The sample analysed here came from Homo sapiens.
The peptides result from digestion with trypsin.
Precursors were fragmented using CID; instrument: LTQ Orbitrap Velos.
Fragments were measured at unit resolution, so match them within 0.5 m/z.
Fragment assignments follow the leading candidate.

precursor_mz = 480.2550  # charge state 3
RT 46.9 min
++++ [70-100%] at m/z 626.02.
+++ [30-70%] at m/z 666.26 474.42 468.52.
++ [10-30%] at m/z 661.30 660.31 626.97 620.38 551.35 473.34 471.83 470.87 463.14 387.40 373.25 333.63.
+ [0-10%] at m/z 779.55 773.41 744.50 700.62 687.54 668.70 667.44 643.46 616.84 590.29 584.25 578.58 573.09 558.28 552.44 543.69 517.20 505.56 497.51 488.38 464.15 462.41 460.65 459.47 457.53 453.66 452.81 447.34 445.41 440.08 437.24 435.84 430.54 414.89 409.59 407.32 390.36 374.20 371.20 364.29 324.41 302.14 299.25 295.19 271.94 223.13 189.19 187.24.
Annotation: 407.32 (y3), 551.35 (y5), 666.26 (y6), 333.63 (y6^2), 488.38 (y9^2), 626.02 (y11^2), 189.19 (b2), 660.31 (b6), 773.41 (b7), 387.40 (b7^2), 473.34 (b9^2), 435.84 (b8-H2O^2), 474.42 (precursor-H2O^3), 667.44 (y6+i)
Suggested sequence: STFKPVIDGSM[+15.9949]LK [confident]
Mods: oxidation on M11; Elemental formula: C64H107N15O20S; Monoisotopic mass: 1437.7538 Da; Precursor error: -7.3 ppm; Explained intensity: 44%; Bonds covered: 7 of 12; Protein match: MAP7 domain-containing protein 3 (MAP7D3, Q8IWC1); Location: 52-64; Protein's organism: Homo sapiens